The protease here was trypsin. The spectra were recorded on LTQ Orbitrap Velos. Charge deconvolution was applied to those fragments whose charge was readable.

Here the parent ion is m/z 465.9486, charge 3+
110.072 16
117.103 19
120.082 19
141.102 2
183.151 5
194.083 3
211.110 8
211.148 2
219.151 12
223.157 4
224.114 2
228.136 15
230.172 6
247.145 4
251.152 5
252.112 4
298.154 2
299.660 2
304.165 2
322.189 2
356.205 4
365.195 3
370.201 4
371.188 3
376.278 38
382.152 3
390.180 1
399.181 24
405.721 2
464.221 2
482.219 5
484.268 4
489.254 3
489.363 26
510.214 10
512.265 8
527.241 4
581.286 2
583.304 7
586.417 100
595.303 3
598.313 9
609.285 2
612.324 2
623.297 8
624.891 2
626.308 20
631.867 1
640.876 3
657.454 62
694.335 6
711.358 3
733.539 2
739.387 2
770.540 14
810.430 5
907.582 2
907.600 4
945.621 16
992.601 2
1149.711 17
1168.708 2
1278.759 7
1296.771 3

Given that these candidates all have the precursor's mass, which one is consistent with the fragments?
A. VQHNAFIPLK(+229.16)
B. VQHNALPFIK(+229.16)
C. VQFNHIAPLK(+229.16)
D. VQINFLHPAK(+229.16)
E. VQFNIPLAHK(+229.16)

Option C, VQFNHIAPLK(+229.16). b and y ions matched: 9 for A, 6 for B, 15 for C, 4 for D and 6 for E.

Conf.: 0.99
Fragment assignments: y3 (586.42) | y4 (657.45) | y1 (376.28) | y2 (489.36) | FNH internal (399.18) | b5 (626.31) | F immonium (120.08) | H immonium (110.07) | b2 (228.14) | y5 (770.54) | a5 (598.31) | FNHI internal (512.27) | b2-NH3 (211.11) | cleaved tag (230.17) | b7 (810.43) | PL-CO internal (183.15) | HI internal (251.15) | QFNH internal (527.24) | NH internal (252.11) | y6 (907.60) | HI-CO internal (223.16) | b6 2+ (370.20) | NHI internal (365.20) | y9 (1296.77) | b4 (489.25) | y8 (1168.71) | b6 (739.39) | HIA internal (322.19) | b7 2+ (405.72) | b5-NH3 (609.29) | NH-CO internal (224.11) | PL internal (211.15) | QFN internal (390.18)